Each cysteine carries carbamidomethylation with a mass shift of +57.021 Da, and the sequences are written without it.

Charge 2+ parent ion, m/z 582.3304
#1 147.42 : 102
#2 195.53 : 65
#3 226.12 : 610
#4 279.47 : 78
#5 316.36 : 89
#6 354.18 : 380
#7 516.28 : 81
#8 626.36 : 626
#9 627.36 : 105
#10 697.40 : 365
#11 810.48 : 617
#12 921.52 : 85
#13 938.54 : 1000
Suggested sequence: PQQLAPEKPR (highly likely)
Elemental formula: C51H86N16O15
Monoisotopic mass: 1162.6459 Da
Precursor error: +0.3 ppm
Measured neutral mass: 1162.646 Da
Specificity: one end was not made by the enzyme
Peak assignments: 626.36 (y5) | 697.40 (y6) | 810.48 (y7) | 938.54 (y8) | 226.12 (b2) | 354.18 (b3) | 921.52 (y8-NH3)

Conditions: Species listed for the study: Spodoptera frugiperda and Trichoplusia ni. Recorded for this sample: strain: High Five; material: cells; extract: tryptic peptides, high pH reversed-phase prefractionated; method: MaxQuant Andromeda peak list, HCD FTMS. Digestion: trypsin. Fragments with a clear isotope pattern were recalculated as singly charged ions.